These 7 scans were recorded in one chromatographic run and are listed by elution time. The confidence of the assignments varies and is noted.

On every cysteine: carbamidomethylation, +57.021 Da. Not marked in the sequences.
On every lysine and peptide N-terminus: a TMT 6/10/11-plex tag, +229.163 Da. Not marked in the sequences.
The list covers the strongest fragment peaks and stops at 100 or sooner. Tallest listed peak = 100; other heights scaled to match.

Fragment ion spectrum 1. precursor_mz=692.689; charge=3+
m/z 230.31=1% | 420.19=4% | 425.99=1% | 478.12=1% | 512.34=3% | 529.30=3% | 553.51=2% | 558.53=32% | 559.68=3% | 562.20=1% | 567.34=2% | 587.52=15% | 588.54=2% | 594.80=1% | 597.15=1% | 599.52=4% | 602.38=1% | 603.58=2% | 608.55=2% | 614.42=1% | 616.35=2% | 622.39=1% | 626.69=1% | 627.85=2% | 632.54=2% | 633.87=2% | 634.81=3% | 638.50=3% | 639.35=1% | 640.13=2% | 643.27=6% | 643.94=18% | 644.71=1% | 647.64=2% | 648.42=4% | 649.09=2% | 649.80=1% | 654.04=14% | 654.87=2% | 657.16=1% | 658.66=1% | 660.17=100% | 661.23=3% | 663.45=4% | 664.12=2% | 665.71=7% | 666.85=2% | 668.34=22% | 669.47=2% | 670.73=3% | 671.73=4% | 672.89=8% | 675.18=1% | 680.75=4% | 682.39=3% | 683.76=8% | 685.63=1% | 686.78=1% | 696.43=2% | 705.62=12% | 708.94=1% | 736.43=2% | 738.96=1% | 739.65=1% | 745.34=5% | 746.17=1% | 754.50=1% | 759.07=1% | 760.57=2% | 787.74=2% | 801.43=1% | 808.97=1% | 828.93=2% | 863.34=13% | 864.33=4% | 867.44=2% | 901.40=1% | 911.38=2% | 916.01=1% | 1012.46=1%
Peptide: KPPPPAS[+79.9663]PGSSDSSAR - 90%
Molecular formula: C80[13C]8H145N22[15N]2O31P
Monoisotopic mass: 2075.0454 Da
Organism: Mus musculus
Measured neutral mass: 2075.045 Da
Order not fixed by the main ion series: P2-S7, P8-D12, S13-R16
Interpreted peaks: y4 420.19 | b7-H3PO4²⁺ 558.53 | b1 587.52 | b1 iso1 588.54 | precursor-H3PO4³⁺ 660.17 | y15²⁺ 745.34 | b12²⁺ 828.93 | y9 863.34 | y9 iso1 864.33

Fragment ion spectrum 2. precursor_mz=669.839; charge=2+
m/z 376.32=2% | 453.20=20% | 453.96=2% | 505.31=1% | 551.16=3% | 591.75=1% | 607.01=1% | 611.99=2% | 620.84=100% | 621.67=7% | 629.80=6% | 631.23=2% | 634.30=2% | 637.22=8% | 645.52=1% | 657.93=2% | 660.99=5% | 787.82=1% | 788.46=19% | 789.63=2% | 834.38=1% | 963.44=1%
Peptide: GPS[+79.9663]PGEEK - 99%
Molecular formula: C49[13C]8H94N11[15N]2O21P
Monoisotopic mass: 1337.6634 Da
Organism: Mus musculus
Measured neutral mass: 1337.663 Da
Order not fixed by the main ion series: G1-S3, P4-E6
Interpreted peaks: y1 376.32 | b3-H3PO4 453.20 | y2 505.31 | b3 551.16 | precursor-H3PO4²⁺ 620.84 | precursor-H2O²⁺ 660.99 | y5 788.46 | y5 iso1 789.63 | b6 834.38 | b7 963.44

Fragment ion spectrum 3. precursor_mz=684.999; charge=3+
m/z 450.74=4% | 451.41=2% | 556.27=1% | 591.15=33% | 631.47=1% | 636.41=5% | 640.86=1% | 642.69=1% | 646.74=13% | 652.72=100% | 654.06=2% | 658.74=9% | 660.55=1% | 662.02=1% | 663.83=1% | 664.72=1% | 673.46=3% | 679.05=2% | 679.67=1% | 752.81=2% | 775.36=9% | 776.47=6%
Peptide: AGALMARPNS[+79.9663]PQSSGSGR - 85%
Molecular formula: C77[13C]4H139N27[15N]O30PS
Monoisotopic mass: 2051.9775 Da
Organism: Mus musculus
Measured neutral mass: 2051.975 Da
Order not fixed by the main ion series: A1-M5, A6-R7, P8-S10, P11-R18
Interpreted peaks: b7²⁺ 450.74 | b10-H3PO4²⁺ 591.15 | y12-NH3²⁺ or y12-H2O²⁺ 646.74 | precursor-H3PO4³⁺ 652.72 | b5 673.46 | precursor-H2O³⁺ 679.05 | y8 775.36 | y8 iso1 776.47

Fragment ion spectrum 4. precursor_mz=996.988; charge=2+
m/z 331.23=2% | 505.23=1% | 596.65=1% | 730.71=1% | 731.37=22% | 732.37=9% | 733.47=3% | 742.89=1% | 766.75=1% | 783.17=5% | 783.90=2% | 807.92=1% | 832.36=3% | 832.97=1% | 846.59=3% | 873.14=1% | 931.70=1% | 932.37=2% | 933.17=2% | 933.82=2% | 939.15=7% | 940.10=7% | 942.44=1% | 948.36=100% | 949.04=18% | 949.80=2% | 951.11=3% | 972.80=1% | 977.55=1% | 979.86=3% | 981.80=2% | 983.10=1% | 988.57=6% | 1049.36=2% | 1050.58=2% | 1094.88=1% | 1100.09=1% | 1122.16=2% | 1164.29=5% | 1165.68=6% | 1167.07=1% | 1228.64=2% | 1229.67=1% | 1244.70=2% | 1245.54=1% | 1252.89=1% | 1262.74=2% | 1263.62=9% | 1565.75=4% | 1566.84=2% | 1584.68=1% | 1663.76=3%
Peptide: TPPAANQAS[+79.9663]DPEEK - 95%
Molecular formula: C76[13C]8H136N19[15N]2O32P
Monoisotopic mass: 1991.9607 Da
Organism: Mus musculus
Measured neutral mass: 1991.961 Da
Order not fixed by the main ion series: P3-S9, P11-K14
Interpreted peaks: y4 731.37 | y4 iso1 732.37 | y13-H3PO4²⁺ 783.17 | y13²⁺ 832.36 | y5 846.59 | precursor-H3PO4²⁺ 948.36 | y9-H3PO4 1228.64 | y9-H3PO4 iso1 1229.67 | b10 1262.74 | y12 1565.75 | y12 iso1 1566.84

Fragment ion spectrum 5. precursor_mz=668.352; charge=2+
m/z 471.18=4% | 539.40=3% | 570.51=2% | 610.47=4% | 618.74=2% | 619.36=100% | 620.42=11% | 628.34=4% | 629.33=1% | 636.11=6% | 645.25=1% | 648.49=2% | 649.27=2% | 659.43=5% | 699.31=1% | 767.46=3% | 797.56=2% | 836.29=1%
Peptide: TAS[+79.9663]VEYK - 75%; or T[+79.9663]ASVEYK - 25%
Same sequence; the site is what is uncertain.
Organism: Mus musculus
Measured neutral mass: 1334.689 Da
Interpreted peaks (top candidate): b3-H3PO4 471.18 | y2 539.40 | b4-H3PO4 570.51 | precursor-H3PO4²⁺ 619.36 | precursor-H2O²⁺ 659.43 | b5-H3PO4 699.31 | y4 767.46

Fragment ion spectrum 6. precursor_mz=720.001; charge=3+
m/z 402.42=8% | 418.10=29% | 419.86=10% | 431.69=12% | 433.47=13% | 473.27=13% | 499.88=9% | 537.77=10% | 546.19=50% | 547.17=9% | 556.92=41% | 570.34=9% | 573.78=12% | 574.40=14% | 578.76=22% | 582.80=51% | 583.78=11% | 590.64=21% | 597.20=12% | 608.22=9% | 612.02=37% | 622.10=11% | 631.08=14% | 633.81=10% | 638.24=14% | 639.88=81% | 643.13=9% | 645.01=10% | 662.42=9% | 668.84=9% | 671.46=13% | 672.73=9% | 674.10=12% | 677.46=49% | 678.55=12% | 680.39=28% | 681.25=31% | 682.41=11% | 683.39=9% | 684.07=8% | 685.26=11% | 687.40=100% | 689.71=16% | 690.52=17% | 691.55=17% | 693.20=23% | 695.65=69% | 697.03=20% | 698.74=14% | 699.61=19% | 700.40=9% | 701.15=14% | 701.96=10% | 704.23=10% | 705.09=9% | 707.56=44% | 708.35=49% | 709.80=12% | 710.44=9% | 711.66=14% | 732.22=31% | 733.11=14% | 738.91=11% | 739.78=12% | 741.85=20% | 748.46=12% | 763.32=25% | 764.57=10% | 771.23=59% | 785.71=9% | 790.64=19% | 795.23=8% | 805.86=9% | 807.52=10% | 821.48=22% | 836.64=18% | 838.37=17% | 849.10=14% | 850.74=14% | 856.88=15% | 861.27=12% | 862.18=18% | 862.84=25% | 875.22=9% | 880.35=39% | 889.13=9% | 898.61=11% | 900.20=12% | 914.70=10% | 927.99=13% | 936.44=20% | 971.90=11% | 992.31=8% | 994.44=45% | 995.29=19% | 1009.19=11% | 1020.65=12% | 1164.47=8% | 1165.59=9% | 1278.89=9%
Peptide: SVS[+79.9663]PTVNPMSTAMQNER - 80%; or SVSPT[+79.9663]VNPMSTAMQNER - 10%; or S[+79.9663]VSPTVNPMSTAMQNER - 5%
Same sequence; the site is what is uncertain.
Organism: Mus musculus
Measured neutral mass: 2156.981 Da
Interpreted peaks (top candidate): y3 418.10 | y4 546.19 | y4 iso1 547.17 | y10²⁺ 582.80 | b9²⁺ 612.02 | y11²⁺ 639.88 | y5 677.46 | y5 iso1 678.55 | b4 or y12-H2O²⁺ 680.39 | precursor-H3PO4³⁺ 687.40 | b12-H2O²⁺ 732.22 | y13²⁺ 739.78 | y6 748.46 | b5-H2O 763.32 | b6 880.35 | b15²⁺ 927.99 | y8 936.44 | b7 994.44 | b7 iso1 995.29 | y10 1164.47

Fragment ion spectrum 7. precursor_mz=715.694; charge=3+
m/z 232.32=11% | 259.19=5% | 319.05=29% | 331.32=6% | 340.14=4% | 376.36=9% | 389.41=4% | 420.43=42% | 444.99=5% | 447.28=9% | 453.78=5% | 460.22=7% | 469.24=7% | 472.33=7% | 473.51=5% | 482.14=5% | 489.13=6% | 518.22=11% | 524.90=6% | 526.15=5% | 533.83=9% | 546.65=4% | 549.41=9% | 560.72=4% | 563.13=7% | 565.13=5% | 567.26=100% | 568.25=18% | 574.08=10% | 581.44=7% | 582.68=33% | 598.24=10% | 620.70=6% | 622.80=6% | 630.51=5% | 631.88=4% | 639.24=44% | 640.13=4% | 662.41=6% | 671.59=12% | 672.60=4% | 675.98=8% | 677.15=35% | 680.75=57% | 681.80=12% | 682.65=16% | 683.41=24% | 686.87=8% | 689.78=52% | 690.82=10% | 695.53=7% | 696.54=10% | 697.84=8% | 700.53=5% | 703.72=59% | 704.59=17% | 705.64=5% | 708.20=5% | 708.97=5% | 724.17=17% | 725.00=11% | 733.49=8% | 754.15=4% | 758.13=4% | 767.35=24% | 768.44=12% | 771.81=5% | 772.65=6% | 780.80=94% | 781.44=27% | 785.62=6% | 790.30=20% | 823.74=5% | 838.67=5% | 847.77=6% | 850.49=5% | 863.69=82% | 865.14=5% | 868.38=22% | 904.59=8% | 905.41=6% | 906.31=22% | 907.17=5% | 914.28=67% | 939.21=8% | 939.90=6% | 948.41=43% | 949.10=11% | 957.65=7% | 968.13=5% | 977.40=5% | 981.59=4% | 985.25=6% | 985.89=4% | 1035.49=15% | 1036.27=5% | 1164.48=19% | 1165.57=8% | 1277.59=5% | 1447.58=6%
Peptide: TPTS[+79.9663]PLEELTSLFTSGR - 65%; or TPT[+79.9663]SPLEELTSLFTSGR - 20%; or T[+79.9663]PTSPLEELTSLFTSGR - 15%
Same sequence; the site is what is uncertain.
Organism: Mus musculus
Measured neutral mass: 2144.060 Da
Interpreted peaks (top candidate): y3 319.05 | b1 331.32 | b7²⁺ 518.22 | b8-H3PO4²⁺ 533.83 | y5 567.26 | y5 iso1 568.25 | b8²⁺ 582.68 | b4-H3PO4 598.24 | b9²⁺ 639.24 | y6-H2O 662.41 | y12²⁺ 677.15 | b10-H2O²⁺ 680.75 | precursor-H3PO4³⁺ 683.41 | b10²⁺ 689.78 | b11²⁺ 733.49 | y7 767.35 | y7 iso1 768.44 | b12-H2O²⁺ 780.80 | b12²⁺ 790.30 | b13²⁺ 863.69 | b14-H3PO4²⁺ 865.14 | y8 868.38 | b6 906.31 | b6 iso1 907.17 | b14²⁺ 914.28 | b15-H2O²⁺ 948.41 | y9 981.59 | b16²⁺ 985.89 | b7 1035.49 | b8 1164.48 | b8 iso1 1165.57 | b9 1277.59

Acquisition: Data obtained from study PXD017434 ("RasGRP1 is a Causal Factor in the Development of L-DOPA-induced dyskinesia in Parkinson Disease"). Species sampled: Mus musculus. Recorded for this sample: material: striatum; treatment: L-DOPA; extract: phosphopeptide enrichment (Fe-NTA). Proteolytic enzyme: trypsin. Acquisition details: instrument Orbitrap Fusion, fragmentation CID. Low-resolution MS/MS; allow 0.5 m/z on fragment masses.